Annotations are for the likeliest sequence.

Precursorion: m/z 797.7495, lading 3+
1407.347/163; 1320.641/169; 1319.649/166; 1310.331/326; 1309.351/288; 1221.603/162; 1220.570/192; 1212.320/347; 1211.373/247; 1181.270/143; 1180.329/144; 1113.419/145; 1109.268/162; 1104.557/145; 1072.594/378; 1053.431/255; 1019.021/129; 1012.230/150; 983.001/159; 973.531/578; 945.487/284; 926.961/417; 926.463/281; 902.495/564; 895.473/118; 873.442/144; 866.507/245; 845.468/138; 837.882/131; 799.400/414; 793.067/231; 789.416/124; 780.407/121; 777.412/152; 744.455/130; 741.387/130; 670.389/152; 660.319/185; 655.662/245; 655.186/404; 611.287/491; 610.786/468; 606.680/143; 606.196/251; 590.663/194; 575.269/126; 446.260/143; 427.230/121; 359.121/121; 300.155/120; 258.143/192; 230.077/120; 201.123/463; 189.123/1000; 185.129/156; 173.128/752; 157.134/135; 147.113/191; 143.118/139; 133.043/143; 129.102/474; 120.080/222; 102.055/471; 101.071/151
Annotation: {"y1+": 147.113, "y4+": 446.260, "y8+": 845.468, "y9+": 902.495, "y10+": 973.531, "y11+": 1072.594, "y18++": 926.463, "y19++": 983.001, "b2+": 185.129, "b4+": 427.230, "b11+": 1220.570, "b12+": 1319.649, "y1-H2O+": 129.102, "y2-H2O+": 258.143, "a2+": 157.134, "int(GIE)": 300.155, "Imm-Q": 101.071, "Imm-E": 102.055, "Imm-C(cam)": 133.043, "y18++ M+1": 926.961, "b12+ M+1": 1320.641}
Peptide call: LANQLGC[+57.0215]QLEAVVAGTNLAGIEK plus a sodium ion in place of a proton (+21.982 Da), site not determined (possible)

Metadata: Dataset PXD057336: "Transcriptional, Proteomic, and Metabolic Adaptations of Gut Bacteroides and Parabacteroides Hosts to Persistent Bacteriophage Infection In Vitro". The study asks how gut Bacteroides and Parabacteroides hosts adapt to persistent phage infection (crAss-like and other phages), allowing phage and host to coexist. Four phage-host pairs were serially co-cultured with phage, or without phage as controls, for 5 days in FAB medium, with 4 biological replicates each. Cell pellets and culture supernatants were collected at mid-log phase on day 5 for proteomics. Protease: trypsin. Instrument used: Orbitrap Exploris 480. Fragmentation used: HCD.